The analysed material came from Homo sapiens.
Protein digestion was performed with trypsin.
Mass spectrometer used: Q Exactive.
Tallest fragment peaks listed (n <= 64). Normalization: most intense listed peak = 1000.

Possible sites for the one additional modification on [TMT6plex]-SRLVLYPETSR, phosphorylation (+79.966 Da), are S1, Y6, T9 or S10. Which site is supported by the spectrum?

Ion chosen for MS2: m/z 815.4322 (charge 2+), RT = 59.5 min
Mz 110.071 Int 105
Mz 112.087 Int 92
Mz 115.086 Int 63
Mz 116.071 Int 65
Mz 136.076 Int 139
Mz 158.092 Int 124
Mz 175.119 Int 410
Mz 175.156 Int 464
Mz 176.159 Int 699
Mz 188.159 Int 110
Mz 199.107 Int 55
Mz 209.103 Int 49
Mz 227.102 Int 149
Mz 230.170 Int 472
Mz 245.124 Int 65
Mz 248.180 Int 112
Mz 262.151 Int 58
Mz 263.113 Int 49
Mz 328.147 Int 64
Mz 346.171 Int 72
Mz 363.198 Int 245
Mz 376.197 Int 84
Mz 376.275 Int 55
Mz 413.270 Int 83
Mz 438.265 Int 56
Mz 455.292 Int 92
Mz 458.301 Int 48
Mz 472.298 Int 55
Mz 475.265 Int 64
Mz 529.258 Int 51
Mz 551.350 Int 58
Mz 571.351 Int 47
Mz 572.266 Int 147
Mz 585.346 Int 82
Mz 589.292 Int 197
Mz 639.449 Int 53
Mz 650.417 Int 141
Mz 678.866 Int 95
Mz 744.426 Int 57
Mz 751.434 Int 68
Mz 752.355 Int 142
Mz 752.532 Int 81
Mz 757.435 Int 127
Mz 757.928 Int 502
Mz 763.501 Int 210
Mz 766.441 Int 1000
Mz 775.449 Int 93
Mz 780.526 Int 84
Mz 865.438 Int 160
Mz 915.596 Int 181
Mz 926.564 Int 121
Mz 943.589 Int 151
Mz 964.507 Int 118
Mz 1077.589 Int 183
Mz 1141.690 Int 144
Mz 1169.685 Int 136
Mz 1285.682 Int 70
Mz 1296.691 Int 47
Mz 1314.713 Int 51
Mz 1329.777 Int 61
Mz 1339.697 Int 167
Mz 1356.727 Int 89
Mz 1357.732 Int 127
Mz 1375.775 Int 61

The location is S1: [TMT6plex]-S[Phospho]RLVLYPETSR. Localization to S1 is in line with y6 at 752.355, y7 at 865.438 and y9 at 1077.589; localization to Y6 is not. It is S1, and not T9, that fits y3 at 363.198, y5 at 589.292 and y9 at 1077.589. Checked against y3 at 363.198, y5 at 589.292 and y9 at 1077.589: S1 fits, no fit for S10.

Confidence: very strong, 99%
Ions assigned:
  112.087 Imm-R-17
  136.076 Imm-Y
  158.092 y1-17
  175.119 y1
  230.170 whole tag
  245.124 y2-17
  262.151 y2
  328.147 internal PET
  346.171 y3-17
  363.198 y3
  455.292 b2-98
  472.298 b6-98^2
  572.266 y5-17
  585.346 b8-98^2
  589.292 y5
  752.355 y6
  766.441 parent-98^2
  780.526 b5-98
  865.438 y7
  943.589 b6-98
  964.507 y8
  1077.589 y9
  1169.685 b8-98